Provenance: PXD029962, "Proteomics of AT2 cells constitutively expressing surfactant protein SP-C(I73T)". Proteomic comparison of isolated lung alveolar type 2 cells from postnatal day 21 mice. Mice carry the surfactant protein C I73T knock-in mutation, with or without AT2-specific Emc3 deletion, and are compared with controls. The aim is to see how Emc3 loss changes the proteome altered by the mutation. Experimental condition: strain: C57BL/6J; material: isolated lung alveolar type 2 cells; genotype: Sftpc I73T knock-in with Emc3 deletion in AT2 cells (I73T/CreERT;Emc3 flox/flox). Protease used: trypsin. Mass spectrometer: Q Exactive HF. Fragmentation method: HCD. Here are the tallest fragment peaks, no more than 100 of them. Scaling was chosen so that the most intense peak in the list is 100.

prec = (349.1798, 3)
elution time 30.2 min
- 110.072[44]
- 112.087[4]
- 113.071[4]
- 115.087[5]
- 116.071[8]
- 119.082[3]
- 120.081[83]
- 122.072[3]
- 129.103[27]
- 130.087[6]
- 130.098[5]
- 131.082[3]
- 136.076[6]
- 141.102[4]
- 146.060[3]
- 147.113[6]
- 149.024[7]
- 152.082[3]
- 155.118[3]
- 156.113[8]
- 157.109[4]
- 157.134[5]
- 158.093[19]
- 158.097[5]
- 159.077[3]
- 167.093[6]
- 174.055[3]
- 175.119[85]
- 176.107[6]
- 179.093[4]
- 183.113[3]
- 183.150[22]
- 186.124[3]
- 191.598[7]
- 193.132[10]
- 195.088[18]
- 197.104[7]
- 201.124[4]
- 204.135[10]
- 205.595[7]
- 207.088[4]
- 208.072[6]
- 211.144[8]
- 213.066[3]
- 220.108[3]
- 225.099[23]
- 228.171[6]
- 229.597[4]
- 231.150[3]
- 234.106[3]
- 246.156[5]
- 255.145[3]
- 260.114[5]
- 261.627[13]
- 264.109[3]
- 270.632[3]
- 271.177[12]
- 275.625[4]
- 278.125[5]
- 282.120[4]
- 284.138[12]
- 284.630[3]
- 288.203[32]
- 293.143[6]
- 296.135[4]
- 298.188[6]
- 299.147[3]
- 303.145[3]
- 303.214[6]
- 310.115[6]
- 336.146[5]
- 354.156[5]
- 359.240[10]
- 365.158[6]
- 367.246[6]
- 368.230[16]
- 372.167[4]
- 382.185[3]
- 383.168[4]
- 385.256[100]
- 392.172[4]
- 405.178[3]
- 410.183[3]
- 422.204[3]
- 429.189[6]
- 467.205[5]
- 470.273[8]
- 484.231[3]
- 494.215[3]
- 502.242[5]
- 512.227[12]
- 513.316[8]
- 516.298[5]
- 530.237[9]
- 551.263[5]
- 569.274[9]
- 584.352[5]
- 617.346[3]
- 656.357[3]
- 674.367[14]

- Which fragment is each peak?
  175.119 -> y1 | 288.203 -> y2 | 385.256 -> y3 | 193.132 -> y3++ | 516.298 -> y4 | 617.346 -> y5 | 674.367 -> y6 | 372.167 -> b3 | 429.189 -> b4 | 530.237 -> b5 | 157.109 -> y1-H2O | 158.093 -> y1-NH3 | 271.177 -> y2-NH3 | 367.246 -> y3-H2O | 368.230 -> y3-NH3 | 656.357 -> y6-H2O | 354.156 -> b3-H2O | 512.227 -> b5-H2O | 502.242 -> a5 | 131.082 -> int. GT-CO | 159.077 -> int. GT | 167.093 -> int. HG-CO | 183.150 -> int. PL-CO | 195.088 -> int. HG | 197.104 -> int. SH-CO | 207.088 -> int. SH-H2O | 211.144 -> int. PL | 225.099 -> int. SH | 264.109 -> int. SHG-H2O | 278.125 -> int. HGT-H2O | 282.120 -> int. SHG | 296.135 -> int. HGT | 383.168 -> int. SHGT | 110.072 -> H immonium | 112.087 -> R-NH3 immonium | 120.081 -> F immonium

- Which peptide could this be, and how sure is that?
  FSHGTMPLR
Reliability: confident, 99%

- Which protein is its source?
  Very-long-chain enoyl-CoA reductase (Tecr, Q9CY27), residues 151 to 159.

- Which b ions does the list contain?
  b3, b4 and b5.

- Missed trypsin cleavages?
  No.